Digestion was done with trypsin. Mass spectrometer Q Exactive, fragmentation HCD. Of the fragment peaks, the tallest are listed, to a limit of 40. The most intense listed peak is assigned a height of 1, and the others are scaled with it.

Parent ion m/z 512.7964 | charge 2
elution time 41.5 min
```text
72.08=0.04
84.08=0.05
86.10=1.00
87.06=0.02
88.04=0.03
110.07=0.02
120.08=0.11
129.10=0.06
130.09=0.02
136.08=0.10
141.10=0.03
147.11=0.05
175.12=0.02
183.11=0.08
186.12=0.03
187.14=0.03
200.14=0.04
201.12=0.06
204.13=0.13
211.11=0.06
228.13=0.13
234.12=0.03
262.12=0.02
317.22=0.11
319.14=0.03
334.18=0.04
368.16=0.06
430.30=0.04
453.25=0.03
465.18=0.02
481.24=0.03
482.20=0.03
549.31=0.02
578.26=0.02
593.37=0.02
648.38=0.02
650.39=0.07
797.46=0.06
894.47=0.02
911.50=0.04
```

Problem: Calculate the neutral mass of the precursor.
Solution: Taking the proton mass 1.00728 off the m/z and then multiplying by 2 gives 1023.578 Da.

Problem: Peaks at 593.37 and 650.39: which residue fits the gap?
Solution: The gap is 57.02, which matches glycine (G), residue mass 57.02.

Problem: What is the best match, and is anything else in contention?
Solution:
1. INFGYIIGK [near certain, 99%]

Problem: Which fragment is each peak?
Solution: y_1 at 147.11; y_2 at 204.13; y_3 at 317.22; y_4 at 430.30; y_5 at 593.37; y_6 at 650.39; y_7 at 797.46; y_8 at 911.50; b_2 at 228.13; y_1-H2O at 129.10; y_1-NH3 at 130.09; y_2-H2O at 186.12; y_8-NH3 at 894.47; b_2-NH3 at 211.11; b_5-NH3 at 578.26; a_2 at 200.14; internal-NF-CO at 234.12; internal-NF at 262.12; internal-NFG at 319.14; internal-GYI at 334.18; internal-FGY at 368.16; internal-FGYI at 481.24; internal-NFGY at 482.20; K-NH3 immonium at 84.08; L/I immonium at 86.10; N immonium at 87.06; F immonium at 120.08; Y immonium at 136.08

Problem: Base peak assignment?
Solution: m/z: 86.10 | Ion: L/I immonium | Description: the immonium ion of leucine or isoleucine

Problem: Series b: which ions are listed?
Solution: b2.